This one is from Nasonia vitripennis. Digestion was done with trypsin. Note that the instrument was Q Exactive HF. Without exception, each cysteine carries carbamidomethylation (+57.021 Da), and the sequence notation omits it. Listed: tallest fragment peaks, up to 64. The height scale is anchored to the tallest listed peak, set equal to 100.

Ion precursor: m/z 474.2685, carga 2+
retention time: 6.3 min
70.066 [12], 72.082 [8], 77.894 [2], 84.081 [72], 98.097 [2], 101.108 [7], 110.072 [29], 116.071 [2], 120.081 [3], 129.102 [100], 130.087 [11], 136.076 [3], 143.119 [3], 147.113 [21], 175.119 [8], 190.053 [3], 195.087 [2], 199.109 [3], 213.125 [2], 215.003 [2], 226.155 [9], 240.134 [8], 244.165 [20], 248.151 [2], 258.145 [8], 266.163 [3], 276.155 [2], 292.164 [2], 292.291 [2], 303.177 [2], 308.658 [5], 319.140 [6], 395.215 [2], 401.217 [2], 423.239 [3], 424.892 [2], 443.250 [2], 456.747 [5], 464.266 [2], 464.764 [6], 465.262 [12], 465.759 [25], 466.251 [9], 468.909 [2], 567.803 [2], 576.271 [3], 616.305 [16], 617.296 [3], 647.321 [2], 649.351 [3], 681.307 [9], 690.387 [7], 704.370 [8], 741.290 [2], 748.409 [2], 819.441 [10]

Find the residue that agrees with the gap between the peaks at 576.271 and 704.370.
The difference is 128.099, which corresponds to lysine (K), residue mass 128.095.

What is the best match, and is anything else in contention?
1. KENGFKPK	99%

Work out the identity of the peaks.
129.102 [y1-H2O] | 84.081 [imm(K-NH3)] | 465.759 [precursor-NH3++] | 147.113 [y1] | 244.165 [y2] | 70.066 [imm(P)] | 465.262 [precursor-H2O++] | 130.087 [y1-NH3] | 819.441 [y7] | 226.155 [y2-H2O] | 240.134 [b2-H2O] | 258.145 [b2] | 704.370 [b6] | 101.108 [a1] | 690.387 [y6] | 319.140 [int(NGF)] | 576.271 [b5] | 120.081 [imm(F)] | 401.217 [b7++]